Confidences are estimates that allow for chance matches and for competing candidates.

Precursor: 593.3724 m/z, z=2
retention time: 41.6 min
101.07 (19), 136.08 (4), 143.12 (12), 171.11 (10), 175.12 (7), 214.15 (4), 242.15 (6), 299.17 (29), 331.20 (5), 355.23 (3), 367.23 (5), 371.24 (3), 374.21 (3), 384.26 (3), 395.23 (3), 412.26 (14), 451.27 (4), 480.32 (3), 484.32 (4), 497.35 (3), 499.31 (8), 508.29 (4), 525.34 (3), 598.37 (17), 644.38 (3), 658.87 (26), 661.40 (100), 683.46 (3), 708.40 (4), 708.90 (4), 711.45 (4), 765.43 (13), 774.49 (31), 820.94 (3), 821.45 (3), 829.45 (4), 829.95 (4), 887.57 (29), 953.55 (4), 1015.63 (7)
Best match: GLQLLPIYIR
Conf.: 0.99
PTMs: none | Chemical formula: C57H96N14O13 | Calculated monoisotopic mass: 1184.7281 Da | Mass error: +1.8 ppm | Bonds covered: 6 of 9 | Protein match: Peptidoglycan glycosyltransferase (Amuc_0514, B2UNY2) | Residues: 229-238 | Taxon: Akkermansia muciniphila | Precursor neutral mass: 1184.730 Da
Labelled peaks: 101.07 [Q immonium]; 136.08 [Y immonium]; 143.12 [a2]; 171.11 [b2]; 175.12 [y1]; 214.15 [int. LQ-CO]; 242.15 [int. LQ]; 299.17 [b3]; 331.20 [y5^2]; 355.23 [int. LQL]; 374.21 [int. PIY]; 384.26 [a4]; 395.23 [b4-NH3]; 412.26 [b4]; 451.27 [y3]; 497.35 [a5]; 525.34 [b5]; 644.38 [y5-NH3]; 661.40 [y5]; 774.49 [y6]; 887.57 [y7]; 1015.63 [y8]
Looks chimeric with: RITLNLQNVPLREALEYVAR, 4+, precursor 592.84. Ions: 371.24 [b3]; 484.32 [b4]; 508.29 [y4]; 598.37 [b5]; 711.45 [b6]; 821.45 [y7]; 953.55 [b8]

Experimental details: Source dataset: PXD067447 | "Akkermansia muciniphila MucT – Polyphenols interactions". The biological material was derived from Akkermansia muciniphila ATCC BAA-835. Sample details: strain: MucT (ATCC BAA-835); material: cells; medium: basal medium; treatment: vehicle control; time: 12 h. Digestion: trypsin. Fragment spectra were generated by HCD and measured on Orbitrap Exploris 480.